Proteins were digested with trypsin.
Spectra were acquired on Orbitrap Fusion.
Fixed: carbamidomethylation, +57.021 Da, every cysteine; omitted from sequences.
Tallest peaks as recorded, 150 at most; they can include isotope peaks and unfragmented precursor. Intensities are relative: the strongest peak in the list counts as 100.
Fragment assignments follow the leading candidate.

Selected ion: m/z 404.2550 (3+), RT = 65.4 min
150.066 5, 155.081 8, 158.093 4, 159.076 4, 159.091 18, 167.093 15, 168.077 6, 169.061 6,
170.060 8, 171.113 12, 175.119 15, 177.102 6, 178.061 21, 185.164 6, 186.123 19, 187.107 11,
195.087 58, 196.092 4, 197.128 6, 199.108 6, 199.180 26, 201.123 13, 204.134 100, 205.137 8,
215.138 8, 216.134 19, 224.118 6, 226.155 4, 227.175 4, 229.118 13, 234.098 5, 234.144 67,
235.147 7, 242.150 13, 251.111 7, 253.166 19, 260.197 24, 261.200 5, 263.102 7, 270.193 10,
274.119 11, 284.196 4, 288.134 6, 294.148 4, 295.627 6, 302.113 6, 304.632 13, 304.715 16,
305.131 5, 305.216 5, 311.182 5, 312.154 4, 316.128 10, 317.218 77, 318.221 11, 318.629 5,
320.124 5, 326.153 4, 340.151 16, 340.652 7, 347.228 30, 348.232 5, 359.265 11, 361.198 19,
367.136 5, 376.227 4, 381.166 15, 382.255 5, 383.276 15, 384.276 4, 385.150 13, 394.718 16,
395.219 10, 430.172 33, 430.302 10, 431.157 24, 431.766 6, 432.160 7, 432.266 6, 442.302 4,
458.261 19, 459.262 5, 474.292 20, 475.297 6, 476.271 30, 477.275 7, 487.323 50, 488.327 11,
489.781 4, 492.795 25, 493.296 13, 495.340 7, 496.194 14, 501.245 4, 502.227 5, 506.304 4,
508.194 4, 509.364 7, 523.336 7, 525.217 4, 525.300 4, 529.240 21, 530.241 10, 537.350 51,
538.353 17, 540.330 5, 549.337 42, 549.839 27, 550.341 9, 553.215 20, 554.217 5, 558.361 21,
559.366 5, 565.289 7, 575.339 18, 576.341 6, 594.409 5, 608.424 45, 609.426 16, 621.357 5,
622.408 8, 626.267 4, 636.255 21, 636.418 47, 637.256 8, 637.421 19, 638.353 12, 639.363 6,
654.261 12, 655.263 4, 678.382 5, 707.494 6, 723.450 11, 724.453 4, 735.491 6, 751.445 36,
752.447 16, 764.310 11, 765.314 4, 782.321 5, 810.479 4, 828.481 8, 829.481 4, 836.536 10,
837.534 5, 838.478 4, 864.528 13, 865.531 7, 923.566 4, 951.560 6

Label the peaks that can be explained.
[(234.144, "y2"), (347.228, "y3"), (476.271, "y4"), (575.339, "y5"), (828.481, "y8"), (492.795, "y9++"), (549.337, "y10++"), (227.175, "b2"), (383.276, "b3"), (537.350, "b5"), (636.418, "b6"), (735.491, "b7"), (864.528, "b8"), (216.134, "y2-H2O"), (458.261, "y4-H2O"), (810.479, "y8-H2O"), (540.330, "y10-H2O++"), (199.180, "a2"), (608.424, "a6"), (707.494, "a7"), (836.536, "a8"), (311.182, "int RPG"), (235.147, "y2 13C"), (348.232, "y3 13C"), (384.276, "b3 13C"), (459.262, "y4-H2O 13C"), (477.275, "y4 13C"), (493.296, "y9++ 13C"), (538.353, "b5 13C"), (549.839, "y10++ 13C"), (550.341, "y10++ 13C2"), (576.341, "y5 13C"), (609.426, "a6 13C"), (637.421, "b6 13C"), (829.481, "y8 13C"), (837.534, "a8 13C"), (865.531, "b8 13C")]

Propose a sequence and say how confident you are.
LIRPGVVELSK (0.99)
Probable second peptide in the scan: GHWDGTAGIIGK [z=3] - b2 195.087, y2 204.134, y3 317.218, b3 381.166, y4 430.302, y5 487.323, b4 496.194, b5 553.215, y6 558.361, b6 654.261, b8 782.321